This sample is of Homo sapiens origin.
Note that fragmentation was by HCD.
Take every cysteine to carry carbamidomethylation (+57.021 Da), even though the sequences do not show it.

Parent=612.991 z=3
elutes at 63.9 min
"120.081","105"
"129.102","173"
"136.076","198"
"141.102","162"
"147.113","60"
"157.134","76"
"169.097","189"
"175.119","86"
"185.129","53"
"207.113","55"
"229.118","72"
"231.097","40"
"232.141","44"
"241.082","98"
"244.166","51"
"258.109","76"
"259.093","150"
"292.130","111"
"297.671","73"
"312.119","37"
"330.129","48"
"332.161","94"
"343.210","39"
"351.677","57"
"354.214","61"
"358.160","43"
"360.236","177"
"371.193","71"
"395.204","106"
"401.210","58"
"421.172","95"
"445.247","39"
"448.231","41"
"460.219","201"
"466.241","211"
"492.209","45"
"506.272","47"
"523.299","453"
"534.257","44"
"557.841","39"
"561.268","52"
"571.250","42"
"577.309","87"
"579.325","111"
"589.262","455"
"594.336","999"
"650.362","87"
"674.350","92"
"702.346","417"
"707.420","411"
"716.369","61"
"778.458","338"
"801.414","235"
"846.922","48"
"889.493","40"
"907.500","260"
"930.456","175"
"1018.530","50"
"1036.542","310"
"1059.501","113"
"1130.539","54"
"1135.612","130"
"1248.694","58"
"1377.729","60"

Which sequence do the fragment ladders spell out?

Precursor at m/z 612.991 and 3+, hence neutral mass 1835.951 Da.

y ladder, read from the C-terminal end, beginning with water plus a proton (19.018):
y1 147.113: +128.095 = K
y3 360.236: +213.123 = a gap (could be G + R, or N + V, in either order)
y4 523.299: +163.063 = Y
y5 594.336: +71.037 = A
y6 707.420: +113.084 = L/I
y7 778.458: +71.038 = A
y8 907.500: +129.042 = E
y9 1036.542: +129.042 = E
y10 1135.612: +99.070 = V
y11 1248.694: +113.082 = L/I
y12 1377.729: +129.035 = E
MH+ - last y ion: 459.23 = a stretch that the mass alone does not identify

b series, N-terminal residue first, counted from a proton (1.007):
b2 169.097: +168.090 = a gap (could be A + P, in either order)
b3 332.161: +163.064 = Y
b4 460.219: +128.058 = Q
b5 589.262: +129.043 = E
b6 702.346: +113.084 = L/I
b7 801.414: +99.068 = V
b8 930.456: +129.042 = E
b9 1059.501: +129.045 = E
b10 1130.539: +71.038 = A

Combined: [gap 168.090]YQELVEEALAY[gap 213.123]K. These steps give only the mass of each gap. Leu and Ile weigh the same, so both are written L.

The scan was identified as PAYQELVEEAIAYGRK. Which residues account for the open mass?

168.090 Da is PA, whose residues add up to 168.090.
213.123 Da is GR, whose residues add up to 213.123.
Peptide mass: 1835.942 Da (calculated).

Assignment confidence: secure
Explained peaks: 129.10 is y1-H2O+, 136.08 is Imm-Y, 141.10 is a2+, 147.11 is y1+, 157.13 is int AI-CO, 169.10 is b2+, 185.13 is int AI, 229.12 is int VE, 231.10 is int EE-CO, 241.08 is int EE-H2O, 258.11 is int QE, 259.09 is int EE, 292.13 is int YQ, 297.67 is y5++, 312.12 is int EEA-H2O, 330.13 is int EEA, 332.16 is b3+, 343.21 is y3-NH3+, 354.21 is y6++, 358.16 is int VEE, 360.24 is y3+, 371.19 is int QEL, 421.17 is int YQE, 445.25 is y8-H2O++, 448.23 is int AYGR, 460.22 is b4+, 492.21 is int AYQE, 506.27 is y4-NH3+, 523.30 is y4+, 534.26 is int YQEL, 561.27 is a5+, 571.25 is b5-H2O+, 577.31 is y5-NH3+, 589.26 is b5+, 594.34 is y5+, 674.35 is a6+, 702.35 is b6+, 707.42 is y6+, 778.46 is y7+, 801.41 is b7+, 889.49 is y8-H2O+, 907.50 is y8+, 930.46 is b8+, 1018.53 is y9-H2O+, 1036.54 is y9+, 1059.50 is b9+, 1130.54 is b10+, 1135.61 is y10+, 1248.69 is y11+, 1377.73 is y12+